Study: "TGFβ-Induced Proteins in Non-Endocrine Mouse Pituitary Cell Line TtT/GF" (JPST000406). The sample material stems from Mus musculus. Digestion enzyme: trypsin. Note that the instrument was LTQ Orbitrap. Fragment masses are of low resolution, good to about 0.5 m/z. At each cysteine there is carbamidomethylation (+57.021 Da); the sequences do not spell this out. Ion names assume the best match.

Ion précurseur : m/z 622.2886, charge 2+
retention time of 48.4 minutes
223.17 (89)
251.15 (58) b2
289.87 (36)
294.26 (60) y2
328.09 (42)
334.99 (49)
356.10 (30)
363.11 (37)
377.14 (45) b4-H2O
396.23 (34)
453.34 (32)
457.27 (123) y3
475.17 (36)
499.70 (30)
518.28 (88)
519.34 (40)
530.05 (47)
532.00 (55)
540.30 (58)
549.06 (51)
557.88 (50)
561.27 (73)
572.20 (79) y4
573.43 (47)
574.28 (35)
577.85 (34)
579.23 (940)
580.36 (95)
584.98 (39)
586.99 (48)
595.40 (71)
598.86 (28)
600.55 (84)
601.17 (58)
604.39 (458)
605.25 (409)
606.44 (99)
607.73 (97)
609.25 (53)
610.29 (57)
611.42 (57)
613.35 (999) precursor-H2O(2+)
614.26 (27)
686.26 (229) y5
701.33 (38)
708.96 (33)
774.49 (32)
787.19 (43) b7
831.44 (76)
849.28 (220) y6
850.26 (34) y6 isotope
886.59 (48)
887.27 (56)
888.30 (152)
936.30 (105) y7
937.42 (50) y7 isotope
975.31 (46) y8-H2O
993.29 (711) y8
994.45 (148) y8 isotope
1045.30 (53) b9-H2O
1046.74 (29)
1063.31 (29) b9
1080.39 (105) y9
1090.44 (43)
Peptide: YSGSYNDYLR[+6.0201] [confident]
PTMs: a heavy SILAC label on R10
Formula: C49[13C]6H76N14O19
Precursor error: +1.1 ppm
Matched intensity: 43%
Cleavages seen: 9 of 9
Protein: RNA-binding protein 14 (Rbm14, Q8C2Q3)
Residues: 648-657
Taxon: Mus musculus
Order not shown by the fragments: none